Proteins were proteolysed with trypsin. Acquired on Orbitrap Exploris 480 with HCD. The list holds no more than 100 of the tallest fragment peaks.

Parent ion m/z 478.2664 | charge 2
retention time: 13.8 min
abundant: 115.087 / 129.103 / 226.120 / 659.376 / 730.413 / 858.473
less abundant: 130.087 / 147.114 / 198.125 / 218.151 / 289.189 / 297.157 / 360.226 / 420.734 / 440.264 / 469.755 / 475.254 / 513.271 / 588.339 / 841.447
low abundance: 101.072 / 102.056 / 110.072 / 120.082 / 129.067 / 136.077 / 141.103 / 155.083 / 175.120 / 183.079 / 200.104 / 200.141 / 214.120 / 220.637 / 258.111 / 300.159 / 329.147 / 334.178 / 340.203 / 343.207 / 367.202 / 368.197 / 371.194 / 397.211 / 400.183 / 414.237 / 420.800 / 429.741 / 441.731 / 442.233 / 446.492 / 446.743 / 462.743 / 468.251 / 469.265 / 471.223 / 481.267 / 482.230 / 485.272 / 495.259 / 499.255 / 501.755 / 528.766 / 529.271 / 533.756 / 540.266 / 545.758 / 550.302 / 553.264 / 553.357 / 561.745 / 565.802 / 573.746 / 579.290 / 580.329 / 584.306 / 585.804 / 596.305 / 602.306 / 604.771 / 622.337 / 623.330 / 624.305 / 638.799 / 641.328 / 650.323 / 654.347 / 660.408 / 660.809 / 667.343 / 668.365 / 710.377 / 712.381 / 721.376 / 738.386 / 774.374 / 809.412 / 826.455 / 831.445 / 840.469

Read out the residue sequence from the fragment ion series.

The 2+ precursor at m/z 478.2664 corresponds to a neutral mass of 954.518 Da.

The y series is read from the C-terminus and starts from water plus a proton (19.018):
y1 147.114: +128.096 = K
y2 218.151: +71.037 = A
y3 289.189: +71.038 = A
y4 360.226: +71.037 = A
y5 475.254: +115.028 = D
y6 588.339: +113.085 = L/I
y7 659.376: +71.037 = A
y8 730.413: +71.037 = A
y9 858.473: +128.060 = Q
Spacing between the final y ion and MH+: 97.05 = P

Here is the b series, read from the N-terminus and starting from a proton (1.007):
b2 226.120: +225.113 = a mass that would fit P + Q
b3 297.157: +71.037 = A
b4 368.197: +71.040 = A
b6 596.305: +228.108 = a mass that would fit D + L/I, or E + V, or M + P
b7 667.343: +71.038 = A
b8 738.386: +71.043 = A
Step from the last b ion to MH+ less water: 199.13 = a mass that would fit A + K

Peptide matched to the spectrum: PQAALDAAAK, computed mass 954.513 Da. Telling L from I takes more than these masses.

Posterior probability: 99%
Assignments: y1 at 147.114, y2 at 218.151, y3 at 289.189, y4 at 360.226, y5 at 475.254, y6 at 588.339, y7 at 659.376, y8 at 730.413, y9 at 858.473, y9^2 at 429.741, b2 at 226.120, b3 at 297.157, b4 at 368.197, b6 at 596.305, b7 at 667.343, b8 at 738.386, y1-H2O at 129.103, y1-NH3 at 130.087, y2-H2O at 200.141, y9-H2O at 840.469, y9-NH3 at 841.447, y9-H2O^2 at 420.734, b7-NH3 at 650.323, a2 at 198.125, a4 at 340.203, prec-H2O^2 at 469.265, prec-NH3^2 at 469.755, int(QA) at 200.104, int(AAA) at 214.120, int(DAA) at 258.111, int(ALD) at 300.159, int(DAAA) at 329.147, int(AALD) at 371.194, imm. Q at 101.072